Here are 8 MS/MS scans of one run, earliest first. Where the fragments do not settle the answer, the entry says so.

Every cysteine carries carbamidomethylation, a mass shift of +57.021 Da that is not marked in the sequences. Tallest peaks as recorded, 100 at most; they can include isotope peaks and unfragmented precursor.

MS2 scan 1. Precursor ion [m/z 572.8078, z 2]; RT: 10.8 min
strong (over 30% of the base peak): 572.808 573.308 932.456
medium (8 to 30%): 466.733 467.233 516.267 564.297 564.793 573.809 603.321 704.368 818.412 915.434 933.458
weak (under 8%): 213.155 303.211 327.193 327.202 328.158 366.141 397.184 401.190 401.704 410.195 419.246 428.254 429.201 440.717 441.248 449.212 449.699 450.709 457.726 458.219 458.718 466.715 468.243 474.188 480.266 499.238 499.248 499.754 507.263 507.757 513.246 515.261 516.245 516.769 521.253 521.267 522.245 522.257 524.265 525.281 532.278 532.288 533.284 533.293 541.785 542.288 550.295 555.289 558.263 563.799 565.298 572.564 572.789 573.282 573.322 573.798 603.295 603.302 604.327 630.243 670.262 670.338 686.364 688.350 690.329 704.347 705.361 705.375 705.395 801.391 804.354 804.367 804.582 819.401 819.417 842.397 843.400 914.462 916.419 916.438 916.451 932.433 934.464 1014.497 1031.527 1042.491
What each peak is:
704.368 → y6
818.412 → y7 +N
932.456 → y8 +N
466.733 → y8 2+
327.202 → b3 +VIN
441.248 → b4 +N
558.263 → y5-H2O
686.364 → y6-H2O
801.391 → y7-NH3
915.434 → y8-NH3
457.726 → y8-H2O 2+
458.219 → y8-NH3 2+
563.799 → precursor-H2O 2+
564.297 → precursor-NH3 2+
572.808 → precursor 2+
458.718 → y8-NH3 2+ 13C
467.233 → y8 2+ 13C
564.793 → precursor-NH3 2+ 13C
565.298 → precursor-NH3 2+ 13C2
573.308 → precursor 2+ 13C
573.809 → precursor 2+ 13C2
705.375 → y6 13C
819.417 → y7 13C
916.438 → y8-NH3 13C
933.458 → y8 13C
934.464 → y8 13C2
Best candidate: VINNKGWGEK - 35%; or IVNNKGWGEK - 20%; or none of these - 45%
The order of two neighbouring residues is in doubt.

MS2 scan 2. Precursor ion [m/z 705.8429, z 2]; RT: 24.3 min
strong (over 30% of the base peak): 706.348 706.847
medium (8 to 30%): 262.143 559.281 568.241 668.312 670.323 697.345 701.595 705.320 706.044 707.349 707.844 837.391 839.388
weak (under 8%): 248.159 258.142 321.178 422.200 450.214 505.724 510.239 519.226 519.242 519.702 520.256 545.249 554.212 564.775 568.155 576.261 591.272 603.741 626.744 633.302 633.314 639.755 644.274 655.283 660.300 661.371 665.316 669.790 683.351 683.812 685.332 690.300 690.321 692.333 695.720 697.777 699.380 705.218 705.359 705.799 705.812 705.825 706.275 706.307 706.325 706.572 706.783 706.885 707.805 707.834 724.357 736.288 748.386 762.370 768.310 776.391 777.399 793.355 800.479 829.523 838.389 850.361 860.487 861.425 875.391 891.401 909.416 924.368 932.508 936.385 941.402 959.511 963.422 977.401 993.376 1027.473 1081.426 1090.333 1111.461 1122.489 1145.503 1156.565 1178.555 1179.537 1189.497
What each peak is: nothing assigned
Best candidate: unassigned

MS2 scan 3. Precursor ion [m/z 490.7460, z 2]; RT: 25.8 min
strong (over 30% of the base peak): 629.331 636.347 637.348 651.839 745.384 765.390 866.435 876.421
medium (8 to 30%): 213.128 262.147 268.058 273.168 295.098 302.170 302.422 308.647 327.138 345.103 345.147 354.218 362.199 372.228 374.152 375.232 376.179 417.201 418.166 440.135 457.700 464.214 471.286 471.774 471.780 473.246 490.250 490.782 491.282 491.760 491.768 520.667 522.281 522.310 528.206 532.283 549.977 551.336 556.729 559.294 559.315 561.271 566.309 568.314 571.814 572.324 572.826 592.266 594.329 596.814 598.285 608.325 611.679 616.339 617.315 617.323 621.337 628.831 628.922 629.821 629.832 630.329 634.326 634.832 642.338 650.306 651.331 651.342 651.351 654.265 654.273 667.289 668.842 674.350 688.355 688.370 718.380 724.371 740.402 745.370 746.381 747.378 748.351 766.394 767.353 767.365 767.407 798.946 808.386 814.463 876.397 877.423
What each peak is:
262.147 → y2 +SR
375.232 → y3 +I
522.310 → y4 +F
636.347 → y5 +N
765.390 → y6 +E
866.435 → y7 +T
345.147 → b3 +NTE
747.378 → y6-H2O
748.351 → y6-NH3
637.348 → y5 13C
766.394 → y6 13C
Best candidate: NTENFISR - 95%
Explained intensity: 23%
Bond coverage: 6 of 7
Order taken from the database: S7-R8

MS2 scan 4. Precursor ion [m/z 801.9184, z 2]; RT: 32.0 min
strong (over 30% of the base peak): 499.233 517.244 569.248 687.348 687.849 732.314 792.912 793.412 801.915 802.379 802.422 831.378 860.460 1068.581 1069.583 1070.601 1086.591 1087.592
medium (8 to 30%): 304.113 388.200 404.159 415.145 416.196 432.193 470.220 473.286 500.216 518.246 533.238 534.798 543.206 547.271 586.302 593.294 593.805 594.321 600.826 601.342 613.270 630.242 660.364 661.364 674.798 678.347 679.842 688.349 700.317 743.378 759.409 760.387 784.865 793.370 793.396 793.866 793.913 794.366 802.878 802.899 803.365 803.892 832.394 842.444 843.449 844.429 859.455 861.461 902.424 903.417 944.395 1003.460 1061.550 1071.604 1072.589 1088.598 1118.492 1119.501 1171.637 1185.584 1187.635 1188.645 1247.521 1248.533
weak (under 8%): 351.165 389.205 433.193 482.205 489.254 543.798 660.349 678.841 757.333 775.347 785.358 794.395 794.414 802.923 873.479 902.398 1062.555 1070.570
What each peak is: nothing assigned
Best candidate: no confident match

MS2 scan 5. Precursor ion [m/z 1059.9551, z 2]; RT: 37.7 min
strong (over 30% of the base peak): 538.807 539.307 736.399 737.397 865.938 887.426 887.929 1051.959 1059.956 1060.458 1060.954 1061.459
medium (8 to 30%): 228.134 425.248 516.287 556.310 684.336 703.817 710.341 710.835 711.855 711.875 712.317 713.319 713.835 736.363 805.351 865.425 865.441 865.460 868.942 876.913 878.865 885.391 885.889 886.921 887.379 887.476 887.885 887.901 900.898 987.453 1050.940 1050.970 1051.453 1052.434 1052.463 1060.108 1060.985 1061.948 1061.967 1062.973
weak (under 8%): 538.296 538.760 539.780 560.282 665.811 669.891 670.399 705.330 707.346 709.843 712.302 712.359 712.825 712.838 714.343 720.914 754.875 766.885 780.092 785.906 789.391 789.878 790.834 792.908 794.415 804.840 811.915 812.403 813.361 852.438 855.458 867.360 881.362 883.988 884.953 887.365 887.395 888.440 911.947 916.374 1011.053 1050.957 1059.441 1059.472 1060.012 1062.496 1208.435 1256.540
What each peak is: nothing assigned
Best candidate: unknown

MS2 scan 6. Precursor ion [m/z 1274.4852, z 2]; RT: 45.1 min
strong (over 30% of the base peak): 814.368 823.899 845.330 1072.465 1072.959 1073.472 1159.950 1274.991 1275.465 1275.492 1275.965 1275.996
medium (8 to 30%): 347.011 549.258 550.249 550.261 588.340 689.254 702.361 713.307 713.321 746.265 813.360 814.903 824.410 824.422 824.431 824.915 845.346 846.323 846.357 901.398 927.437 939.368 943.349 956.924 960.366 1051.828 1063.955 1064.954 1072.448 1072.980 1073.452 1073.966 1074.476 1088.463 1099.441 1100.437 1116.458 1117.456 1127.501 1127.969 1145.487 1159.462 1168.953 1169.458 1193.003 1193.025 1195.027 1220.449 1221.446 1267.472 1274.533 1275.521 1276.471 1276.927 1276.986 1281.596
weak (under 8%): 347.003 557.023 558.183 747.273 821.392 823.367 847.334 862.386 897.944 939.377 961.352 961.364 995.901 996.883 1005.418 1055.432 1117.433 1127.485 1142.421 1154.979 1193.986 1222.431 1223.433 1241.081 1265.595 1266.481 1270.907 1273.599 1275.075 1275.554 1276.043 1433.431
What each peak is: nothing assigned
Best candidate: unknown

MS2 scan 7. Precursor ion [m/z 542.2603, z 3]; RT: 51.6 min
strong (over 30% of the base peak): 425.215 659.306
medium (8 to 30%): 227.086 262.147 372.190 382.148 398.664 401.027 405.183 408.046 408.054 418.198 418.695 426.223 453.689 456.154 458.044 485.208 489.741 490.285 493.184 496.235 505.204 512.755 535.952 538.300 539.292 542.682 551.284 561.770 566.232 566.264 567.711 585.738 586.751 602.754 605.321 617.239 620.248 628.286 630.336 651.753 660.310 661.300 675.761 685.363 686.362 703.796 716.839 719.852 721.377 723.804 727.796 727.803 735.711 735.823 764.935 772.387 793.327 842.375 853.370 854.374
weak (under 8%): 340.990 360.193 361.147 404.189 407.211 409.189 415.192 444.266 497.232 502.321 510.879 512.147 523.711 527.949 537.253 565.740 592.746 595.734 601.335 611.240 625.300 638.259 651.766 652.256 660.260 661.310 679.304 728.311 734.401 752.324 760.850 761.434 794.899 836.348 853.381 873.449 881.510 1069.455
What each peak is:
496.235 → y4
659.306 → y5 +Y
772.387 → y6 +L
873.449 → y7 +T
719.852 → y12 2+
752.324 → b6
853.381 → b7 +T
418.198 → b7-H2O 2+
660.310 → y5 13C
661.310 → y5 13C2
Best candidate: WGHELETLYSDFK - 75%; or none of these - 25%

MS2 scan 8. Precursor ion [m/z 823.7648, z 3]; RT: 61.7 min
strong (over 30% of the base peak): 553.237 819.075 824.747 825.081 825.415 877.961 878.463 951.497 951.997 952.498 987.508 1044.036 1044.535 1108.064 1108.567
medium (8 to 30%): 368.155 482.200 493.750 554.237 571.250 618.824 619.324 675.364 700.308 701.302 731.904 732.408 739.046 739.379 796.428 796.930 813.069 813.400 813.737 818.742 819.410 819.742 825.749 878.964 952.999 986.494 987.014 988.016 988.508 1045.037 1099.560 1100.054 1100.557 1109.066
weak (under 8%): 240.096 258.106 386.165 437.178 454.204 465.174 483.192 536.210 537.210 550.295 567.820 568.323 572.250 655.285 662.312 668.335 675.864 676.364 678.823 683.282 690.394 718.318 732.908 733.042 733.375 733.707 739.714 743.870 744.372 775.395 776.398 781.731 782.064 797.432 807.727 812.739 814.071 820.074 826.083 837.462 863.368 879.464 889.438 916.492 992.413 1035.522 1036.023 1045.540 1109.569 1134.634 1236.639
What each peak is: nothing assigned
Best candidate: no reliable match
Seems to contain ions of: EQQNAFYEILHLPNLTEEQR, charge 3, m/z 824.74; its peaks: b3 386.165, b5 571.250, y5 662.312, b6 718.318, y6 775.395, y7 889.438, y8 986.494, y10 1236.639

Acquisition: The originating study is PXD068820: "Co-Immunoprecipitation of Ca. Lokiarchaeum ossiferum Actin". Taxonomy: Candidatus Lokiarchaeum ossiferum. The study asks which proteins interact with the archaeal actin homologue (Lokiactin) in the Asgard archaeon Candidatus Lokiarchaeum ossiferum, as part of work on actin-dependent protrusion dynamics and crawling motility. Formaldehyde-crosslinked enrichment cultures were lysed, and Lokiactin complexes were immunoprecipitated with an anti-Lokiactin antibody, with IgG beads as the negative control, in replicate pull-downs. The sample: material: formaldehyde-crosslinked cell lysate; treatment: IgG beads (control); extract: immunoprecipitation, on-bead digest. The digest was prepared with trypsin. Measurements were performed with timsTOF HT as the instrument.